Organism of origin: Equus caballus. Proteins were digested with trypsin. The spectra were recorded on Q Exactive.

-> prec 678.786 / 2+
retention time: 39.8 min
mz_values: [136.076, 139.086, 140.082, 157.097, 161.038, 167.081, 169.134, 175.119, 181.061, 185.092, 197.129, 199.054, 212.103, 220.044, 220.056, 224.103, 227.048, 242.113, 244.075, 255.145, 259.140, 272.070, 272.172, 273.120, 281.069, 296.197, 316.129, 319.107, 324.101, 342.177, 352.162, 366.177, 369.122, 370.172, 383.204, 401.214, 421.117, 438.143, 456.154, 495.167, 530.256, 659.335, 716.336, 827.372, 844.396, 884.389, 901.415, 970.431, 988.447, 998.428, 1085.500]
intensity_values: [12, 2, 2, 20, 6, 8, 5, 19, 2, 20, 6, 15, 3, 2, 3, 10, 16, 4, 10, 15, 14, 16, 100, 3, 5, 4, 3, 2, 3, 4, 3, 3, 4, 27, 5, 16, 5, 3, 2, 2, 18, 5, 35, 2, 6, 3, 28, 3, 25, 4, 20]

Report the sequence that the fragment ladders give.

The 2+ precursor ion, m/z 678.786, has neutral mass 1355.557 Da.

The y series goes from the C-terminus, and its starting value is water plus a proton (19.018):
y1 175.119: +156.101 = R
y2 272.172: +97.053 = P
y3 401.214: +129.042 = E
y4 530.256: +129.042 = E
y5 716.336: +186.080 = W
y6 844.396: +128.060 = Q
y7 901.415: +57.019 = G
y8 988.447: +87.032 = S
y9 1085.500: +97.053 = P
Step from the last y ion to MH+: 271.06 = a stretch of undetermined residues

Starting from a proton (1.007), the b series reads from the N-terminus:
b 272.070: +271.063 = a stretch of undetermined residues
b 369.122: +97.052 = P
b 456.154: +87.032 = S

Sequence with mass gaps: (271.063 Da)PSGQWEEPR.

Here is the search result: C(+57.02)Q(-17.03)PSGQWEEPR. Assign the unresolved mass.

The gap of 271.063 is C(+57.02)Q(-17.03), calculated 271.063.
Its calculated mass is 1355.556 Da, and the precursor gives 1355.557.

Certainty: strong
What each peak is:
y1 175.119
y2 272.172
y3 401.214
y4 530.256
y5 716.336
y6 844.396
y7 901.415
y8 988.447
y9 1085.500
b2 272.070
b3 369.122
b4 456.154
y2-NH3 255.145
y3-H2O 383.204
y6-NH3 827.372
y7-NH3 884.389
y8-H2O 970.431
b4-H2O 438.143
b5-H2O 495.167
a2 244.075
int(PS-CO) 157.097
int(PS-H2O) 167.081
int(PS) 185.092
int(PSG-H2O) 224.103
int(PSG) 242.113
int(SGQ) 273.120
int(WE) 316.129
int(PSGQ) 370.172